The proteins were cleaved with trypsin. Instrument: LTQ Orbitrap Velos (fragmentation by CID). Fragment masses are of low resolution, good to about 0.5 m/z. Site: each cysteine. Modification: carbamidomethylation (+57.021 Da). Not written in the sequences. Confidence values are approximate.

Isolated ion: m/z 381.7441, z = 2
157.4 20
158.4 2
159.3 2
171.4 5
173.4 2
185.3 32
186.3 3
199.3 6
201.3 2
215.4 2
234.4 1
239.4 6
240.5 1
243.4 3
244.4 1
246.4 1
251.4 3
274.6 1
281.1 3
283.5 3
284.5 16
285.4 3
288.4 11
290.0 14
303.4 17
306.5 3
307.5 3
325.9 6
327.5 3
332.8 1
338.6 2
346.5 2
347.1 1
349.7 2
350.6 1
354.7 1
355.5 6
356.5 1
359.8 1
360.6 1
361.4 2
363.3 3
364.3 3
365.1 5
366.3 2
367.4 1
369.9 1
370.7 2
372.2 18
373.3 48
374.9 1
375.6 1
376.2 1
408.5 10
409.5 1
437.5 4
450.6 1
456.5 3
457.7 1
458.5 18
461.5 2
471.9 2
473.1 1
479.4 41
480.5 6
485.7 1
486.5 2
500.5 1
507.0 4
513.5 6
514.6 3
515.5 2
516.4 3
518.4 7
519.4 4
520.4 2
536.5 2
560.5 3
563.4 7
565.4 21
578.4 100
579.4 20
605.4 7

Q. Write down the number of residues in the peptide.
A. The peptide is 8 residues long.

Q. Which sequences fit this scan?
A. ALVATPGK(+6.02)
Estimated confidence: 90%

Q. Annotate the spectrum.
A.
a2 157.4
b2 185.3
b3 284.5
y6++ 290.0
y3 307.5
b4 355.5
b4 M+1 356.5
y4 408.5
y4 M+1 409.5
b5 456.5
y5-H2O 461.5
y5 479.4
y5 M+1 480.5
y6-H2O 560.5
y6 578.4
y6 M+1 579.4

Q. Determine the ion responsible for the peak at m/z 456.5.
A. What appears at m/z 456.5 is b5, namely the first 5 residues (ALVAT), charge 1+.